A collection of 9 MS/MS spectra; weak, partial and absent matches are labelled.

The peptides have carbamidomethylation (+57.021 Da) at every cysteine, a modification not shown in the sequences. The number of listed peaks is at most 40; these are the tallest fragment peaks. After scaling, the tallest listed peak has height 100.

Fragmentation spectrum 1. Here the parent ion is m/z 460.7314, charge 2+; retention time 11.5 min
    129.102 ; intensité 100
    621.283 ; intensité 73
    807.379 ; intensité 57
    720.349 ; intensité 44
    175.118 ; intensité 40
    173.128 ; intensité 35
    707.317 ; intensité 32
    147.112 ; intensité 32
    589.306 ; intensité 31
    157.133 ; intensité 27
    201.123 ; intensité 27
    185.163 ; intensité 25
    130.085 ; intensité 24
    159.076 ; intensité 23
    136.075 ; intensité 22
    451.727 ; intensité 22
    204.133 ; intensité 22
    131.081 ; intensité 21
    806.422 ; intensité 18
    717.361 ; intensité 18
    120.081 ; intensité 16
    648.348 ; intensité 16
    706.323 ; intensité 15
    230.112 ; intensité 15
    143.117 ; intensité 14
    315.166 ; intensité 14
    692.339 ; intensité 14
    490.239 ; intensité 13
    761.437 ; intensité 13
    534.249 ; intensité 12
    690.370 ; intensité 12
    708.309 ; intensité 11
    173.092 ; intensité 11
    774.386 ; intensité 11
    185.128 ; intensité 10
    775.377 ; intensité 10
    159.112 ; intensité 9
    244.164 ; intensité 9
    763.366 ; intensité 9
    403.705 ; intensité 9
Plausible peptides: no peptide assigned
Measured neutral mass: 919.448 Da

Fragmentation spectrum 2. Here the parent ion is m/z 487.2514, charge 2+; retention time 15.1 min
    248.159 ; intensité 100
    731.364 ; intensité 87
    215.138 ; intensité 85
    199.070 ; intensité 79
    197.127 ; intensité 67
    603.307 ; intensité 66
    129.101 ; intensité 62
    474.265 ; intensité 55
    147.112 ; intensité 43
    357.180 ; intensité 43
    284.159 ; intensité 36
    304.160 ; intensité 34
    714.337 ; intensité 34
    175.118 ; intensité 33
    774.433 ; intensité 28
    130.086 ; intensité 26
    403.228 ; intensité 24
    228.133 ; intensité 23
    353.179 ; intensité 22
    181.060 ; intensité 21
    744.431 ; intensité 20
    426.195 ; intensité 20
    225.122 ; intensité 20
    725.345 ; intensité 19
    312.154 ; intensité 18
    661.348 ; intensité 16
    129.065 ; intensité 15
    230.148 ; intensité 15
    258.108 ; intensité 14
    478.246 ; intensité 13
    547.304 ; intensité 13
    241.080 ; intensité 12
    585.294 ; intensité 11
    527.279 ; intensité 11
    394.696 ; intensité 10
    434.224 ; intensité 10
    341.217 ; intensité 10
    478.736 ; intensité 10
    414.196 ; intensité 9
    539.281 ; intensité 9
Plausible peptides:
- EIQEAVER - 98%
Chemical formula: C40H68N12O16; Protein match: Autophagy-related protein 2 (atg-2, Q21480); Residues: 2004-2011; Protein's organism: Caenorhabditis elegans; Measured neutral mass: 972.488 Da
Annotated peaks:
    248.159 ; intensité 100 n/a
    731.364 ; intensité 87 y6
    215.138 ; intensité 85 a2
    199.070 ; intensité 79 n/a
    197.127 ; intensité 67 n/a
    603.307 ; intensité 66 y5
    129.101 ; intensité 62 n/a
    474.265 ; intensité 55 y4
    147.112 ; intensité 43 n/a
    357.180 ; intensité 43 y6-H2O++
    284.159 ; intensité 36 n/a
    304.160 ; intensité 34 y2
    714.337 ; intensité 34 y6-NH3
    175.118 ; intensité 33 y1
    774.433 ; intensité 28 n/a
    130.086 ; intensité 26 n/a
    403.228 ; intensité 24 y3
    228.133 ; intensité 23 n/a
    353.179 ; intensité 22 b3-H2O
    181.060 ; intensité 21 n/a
    744.431 ; intensité 20 n/a
    426.195 ; intensité 20 n/a
    225.122 ; intensité 20 b2-H2O
    725.345 ; intensité 19 n/a
    312.154 ; intensité 18 n/a
    661.348 ; intensité 16 n/a
    129.065 ; intensité 15 n/a
    230.148 ; intensité 15 n/a
    258.108 ; intensité 14 internal-QE
    478.246 ; intensité 13 precursor-H2O++
    547.304 ; intensité 13 n/a
    241.080 ; intensité 12 n/a
    585.294 ; intensité 11 y5-H2O
    527.279 ; intensité 11 n/a
    394.696 ; intensité 10 n/a
    434.224 ; intensité 10 n/a
    341.217 ; intensité 10 n/a
    478.736 ; intensité 10 precursor-NH3++
    414.196 ; intensité 9 n/a
    539.281 ; intensité 9 n/a

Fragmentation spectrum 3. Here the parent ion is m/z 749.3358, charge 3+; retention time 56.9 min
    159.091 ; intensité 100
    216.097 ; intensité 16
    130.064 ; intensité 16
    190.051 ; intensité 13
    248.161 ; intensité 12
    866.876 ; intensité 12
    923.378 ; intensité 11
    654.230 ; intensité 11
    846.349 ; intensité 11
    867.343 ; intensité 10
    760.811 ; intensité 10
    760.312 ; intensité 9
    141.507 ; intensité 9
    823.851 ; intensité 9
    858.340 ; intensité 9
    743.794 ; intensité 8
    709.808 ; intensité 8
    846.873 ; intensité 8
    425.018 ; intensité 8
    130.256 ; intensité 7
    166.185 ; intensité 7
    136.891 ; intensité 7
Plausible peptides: unassigned
Measured neutral mass: 2244.986 Da

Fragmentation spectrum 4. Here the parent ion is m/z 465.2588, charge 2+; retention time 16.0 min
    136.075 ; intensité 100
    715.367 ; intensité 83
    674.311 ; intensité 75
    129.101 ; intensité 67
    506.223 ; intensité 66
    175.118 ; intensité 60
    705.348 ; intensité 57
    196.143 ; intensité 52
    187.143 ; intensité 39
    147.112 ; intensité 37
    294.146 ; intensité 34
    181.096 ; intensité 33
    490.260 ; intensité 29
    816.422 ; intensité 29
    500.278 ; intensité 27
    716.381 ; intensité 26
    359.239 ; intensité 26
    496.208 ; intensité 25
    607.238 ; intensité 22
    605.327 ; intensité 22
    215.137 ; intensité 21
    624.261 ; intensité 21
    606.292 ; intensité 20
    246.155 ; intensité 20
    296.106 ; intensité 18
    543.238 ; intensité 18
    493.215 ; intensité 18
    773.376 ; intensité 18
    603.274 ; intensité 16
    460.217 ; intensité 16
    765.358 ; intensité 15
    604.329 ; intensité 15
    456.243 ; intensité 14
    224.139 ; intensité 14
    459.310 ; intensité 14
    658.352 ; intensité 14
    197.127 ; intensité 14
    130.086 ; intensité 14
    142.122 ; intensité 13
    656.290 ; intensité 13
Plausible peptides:
- LTGSAPEVR - 75%
Measured neutral mass: 928.503 Da
Annotated peaks:
    136.075 ; intensité 100 n/a
    715.367 ; intensité 83 y7
    674.311 ; intensité 75 n/a
    129.101 ; intensité 67 n/a
    506.223 ; intensité 66 n/a
    175.118 ; intensité 60 y1
    705.348 ; intensité 57 n/a
    196.143 ; intensité 52 n/a
    187.143 ; intensité 39 a2
    147.112 ; intensité 37 n/a
    294.146 ; intensité 34 n/a
    181.096 ; intensité 33 n/a
    490.260 ; intensité 29 n/a
    816.422 ; intensité 29 y8
    500.278 ; intensité 27 y4
    716.381 ; intensité 26 n/a
    359.239 ; intensité 26 n/a
    496.208 ; intensité 25 n/a
    607.238 ; intensité 22 n/a
    605.327 ; intensité 22 n/a
    215.137 ; intensité 21 b2
    624.261 ; intensité 21 n/a
    606.292 ; intensité 20 n/a
    246.155 ; intensité 20 n/a
    296.106 ; intensité 18 n/a
    543.238 ; intensité 18 n/a
    493.215 ; intensité 18 n/a
    773.376 ; intensité 18 n/a
    603.274 ; intensité 16 n/a
    460.217 ; intensité 16 n/a
    765.358 ; intensité 15 n/a
    604.329 ; intensité 15 n/a
    456.243 ; intensité 14 precursor-H2O++
    224.139 ; intensité 14 n/a
    459.310 ; intensité 14 n/a
    658.352 ; intensité 14 y6
    197.127 ; intensité 14 b2-H2O
    130.086 ; intensité 14 n/a
    142.122 ; intensité 13 n/a
    656.290 ; intensité 13 n/a

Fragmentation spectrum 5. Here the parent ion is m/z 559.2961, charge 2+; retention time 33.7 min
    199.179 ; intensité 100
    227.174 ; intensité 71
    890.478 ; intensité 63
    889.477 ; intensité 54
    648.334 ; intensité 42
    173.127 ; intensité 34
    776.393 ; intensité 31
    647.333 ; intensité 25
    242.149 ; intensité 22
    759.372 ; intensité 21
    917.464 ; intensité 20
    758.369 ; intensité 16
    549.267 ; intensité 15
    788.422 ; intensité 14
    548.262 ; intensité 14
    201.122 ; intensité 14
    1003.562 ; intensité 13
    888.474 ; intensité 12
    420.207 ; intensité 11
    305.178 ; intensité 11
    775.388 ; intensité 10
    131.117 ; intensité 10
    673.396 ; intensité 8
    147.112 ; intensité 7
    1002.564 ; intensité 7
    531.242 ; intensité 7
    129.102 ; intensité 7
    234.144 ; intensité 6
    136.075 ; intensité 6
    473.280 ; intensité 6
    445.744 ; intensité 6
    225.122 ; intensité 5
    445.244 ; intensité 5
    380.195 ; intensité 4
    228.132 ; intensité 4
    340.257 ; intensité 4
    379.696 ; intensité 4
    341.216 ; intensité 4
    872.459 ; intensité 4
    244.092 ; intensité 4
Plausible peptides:
- SLEDISGQLR - 85%
Chemical formula: C46H80N14O18; Protein match: Tetratricopeptide repeat protein 28 (ags-3, Q19955); Residues: 297-306; Protein's organism: Caenorhabditis elegans; Measured neutral mass: 1116.578 Da
Annotated peaks:
    199.179 ; intensité 100 n/a
    227.174 ; intensité 71 n/a
    890.478 ; intensité 63 n/a
    889.477 ; intensité 54 n/a
    648.334 ; intensité 42 n/a
    173.127 ; intensité 34 a2
    776.393 ; intensité 31 n/a
    647.333 ; intensité 25 n/a
    242.149 ; intensité 22 n/a
    759.372 ; intensité 21 n/a
    917.464 ; intensité 20 y8
    758.369 ; intensité 16 n/a
    549.267 ; intensité 15 n/a
    788.422 ; intensité 14 y7
    548.262 ; intensité 14 n/a
    201.122 ; intensité 14 b2
    1003.562 ; intensité 13 n/a
    888.474 ; intensité 12 n/a
    420.207 ; intensité 11 n/a
    305.178 ; intensité 11 n/a
    775.388 ; intensité 10 n/a
    131.117 ; intensité 10 n/a
    673.396 ; intensité 8 y6
    147.112 ; intensité 7 n/a
    1002.564 ; intensité 7 n/a
    531.242 ; intensité 7 n/a
    129.102 ; intensité 7 n/a
    234.144 ; intensité 6 n/a
    136.075 ; intensité 6 n/a
    473.280 ; intensité 6 y4
    445.744 ; intensité 6 n/a
    225.122 ; intensité 5 n/a
    445.244 ; intensité 5 n/a
    380.195 ; intensité 4 n/a
    228.132 ; intensité 4 n/a
    340.257 ; intensité 4 n/a
    379.696 ; intensité 4 n/a
    341.216 ; intensité 4 n/a
    872.459 ; intensité 4 n/a
    244.092 ; intensité 4 n/a

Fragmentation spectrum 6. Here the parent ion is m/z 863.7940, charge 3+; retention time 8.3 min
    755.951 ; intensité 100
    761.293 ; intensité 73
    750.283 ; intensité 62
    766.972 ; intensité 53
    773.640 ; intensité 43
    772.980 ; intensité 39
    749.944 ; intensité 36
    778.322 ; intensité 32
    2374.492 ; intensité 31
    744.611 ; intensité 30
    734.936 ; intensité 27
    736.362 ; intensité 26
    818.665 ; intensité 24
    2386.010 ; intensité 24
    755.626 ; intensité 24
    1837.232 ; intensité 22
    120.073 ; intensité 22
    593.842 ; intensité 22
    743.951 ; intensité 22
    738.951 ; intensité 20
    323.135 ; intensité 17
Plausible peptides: no peptide assigned
Measured neutral mass: 2588.360 Da

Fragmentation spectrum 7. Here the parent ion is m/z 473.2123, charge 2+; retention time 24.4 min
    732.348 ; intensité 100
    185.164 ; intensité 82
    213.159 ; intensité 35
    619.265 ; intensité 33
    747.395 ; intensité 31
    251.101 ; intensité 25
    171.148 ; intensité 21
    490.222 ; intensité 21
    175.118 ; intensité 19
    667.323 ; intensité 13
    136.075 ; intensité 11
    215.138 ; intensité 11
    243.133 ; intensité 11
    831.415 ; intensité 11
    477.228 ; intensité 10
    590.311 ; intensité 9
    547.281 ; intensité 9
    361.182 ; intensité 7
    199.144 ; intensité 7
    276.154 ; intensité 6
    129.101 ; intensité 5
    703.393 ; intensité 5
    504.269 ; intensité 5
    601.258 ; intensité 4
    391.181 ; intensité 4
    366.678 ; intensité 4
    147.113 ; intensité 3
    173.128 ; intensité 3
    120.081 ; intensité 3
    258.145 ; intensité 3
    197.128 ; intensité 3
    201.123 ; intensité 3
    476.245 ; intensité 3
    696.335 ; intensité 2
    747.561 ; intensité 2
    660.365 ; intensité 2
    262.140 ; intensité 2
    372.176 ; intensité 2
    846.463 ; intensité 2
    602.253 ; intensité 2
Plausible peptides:
- DYYLDEK - 90%
Chemical formula: C43H60N8O16; Protein match: Neprilysin-1 (nep-1, Q18673); Residues: 238-244; Protein's organism: Caenorhabditis elegans; Measured neutral mass: 944.410 Da
Annotated peaks:
    732.348 ; intensité 100 n/a
    185.164 ; intensité 82 n/a
    213.159 ; intensité 35 n/a
    619.265 ; intensité 33 n/a
    747.395 ; intensité 31 n/a
    251.101 ; intensité 25 a2
    171.148 ; intensité 21 n/a
    490.222 ; intensité 21 n/a
    175.118 ; intensité 19 n/a
    667.323 ; intensité 13 y5
    136.075 ; intensité 11 immonium Y
    215.138 ; intensité 11 n/a
    243.133 ; intensité 11 n/a
    831.415 ; intensité 11 n/a
    477.228 ; intensité 10 n/a
    590.311 ; intensité 9 n/a
    547.281 ; intensité 9 n/a
    361.182 ; intensité 7 n/a
    199.144 ; intensité 7 n/a
    276.154 ; intensité 6 y2
    129.101 ; intensité 5 y1-H2O
    703.393 ; intensité 5 n/a
    504.269 ; intensité 5 y4
    601.258 ; intensité 4 n/a
    391.181 ; intensité 4 y3
    366.678 ; intensité 4 n/a
    147.113 ; intensité 3 y1
    173.128 ; intensité 3 n/a
    120.081 ; intensité 3 n/a
    258.145 ; intensité 3 y2-H2O
    197.128 ; intensité 3 n/a
    201.123 ; intensité 3 n/a
    476.245 ; intensité 3 n/a
    696.335 ; intensité 2 n/a
    747.561 ; intensité 2 n/a
    660.365 ; intensité 2 n/a
    262.140 ; intensité 2 n/a
    372.176 ; intensité 2 n/a
    846.463 ; intensité 2 n/a
    602.253 ; intensité 2 n/a

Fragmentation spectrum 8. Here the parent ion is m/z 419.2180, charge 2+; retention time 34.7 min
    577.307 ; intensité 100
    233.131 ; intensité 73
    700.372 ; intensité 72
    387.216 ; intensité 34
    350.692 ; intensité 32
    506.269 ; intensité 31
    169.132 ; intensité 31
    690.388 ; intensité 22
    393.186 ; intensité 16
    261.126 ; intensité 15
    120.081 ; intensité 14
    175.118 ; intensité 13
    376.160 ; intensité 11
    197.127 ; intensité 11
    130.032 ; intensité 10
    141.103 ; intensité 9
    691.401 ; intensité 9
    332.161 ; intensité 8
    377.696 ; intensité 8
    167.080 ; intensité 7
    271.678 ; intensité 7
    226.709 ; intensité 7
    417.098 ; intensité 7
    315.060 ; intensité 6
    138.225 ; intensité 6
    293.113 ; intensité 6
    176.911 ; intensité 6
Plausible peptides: unidentified
Measured neutral mass: 836.421 Da

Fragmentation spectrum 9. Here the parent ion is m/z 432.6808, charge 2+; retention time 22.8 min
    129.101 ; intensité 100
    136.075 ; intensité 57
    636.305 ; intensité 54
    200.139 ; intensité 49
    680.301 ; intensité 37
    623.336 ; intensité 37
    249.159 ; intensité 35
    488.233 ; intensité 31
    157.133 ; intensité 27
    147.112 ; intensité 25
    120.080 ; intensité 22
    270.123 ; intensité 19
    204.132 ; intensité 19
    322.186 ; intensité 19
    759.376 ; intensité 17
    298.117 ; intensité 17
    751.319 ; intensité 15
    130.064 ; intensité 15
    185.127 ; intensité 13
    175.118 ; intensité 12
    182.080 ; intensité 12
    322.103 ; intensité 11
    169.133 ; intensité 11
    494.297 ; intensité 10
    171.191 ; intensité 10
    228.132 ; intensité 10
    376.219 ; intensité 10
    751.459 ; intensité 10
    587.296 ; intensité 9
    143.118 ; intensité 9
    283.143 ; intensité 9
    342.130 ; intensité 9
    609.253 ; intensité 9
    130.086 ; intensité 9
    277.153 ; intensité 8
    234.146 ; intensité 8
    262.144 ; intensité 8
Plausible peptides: no reliable match
Measured neutral mass: 863.347 Da

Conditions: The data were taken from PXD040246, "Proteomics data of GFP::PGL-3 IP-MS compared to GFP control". In terms of species, the sample is from Caenorhabditis elegans. Conditions of this sample: material: embryos; treatment: heat stress (26 °C); extract: GFP-Trap immunoprecipitation. The enzyme used for digestion was trypsin. Peptides were fragmented with HCD and the spectra were recorded on Orbitrap Exploris 480.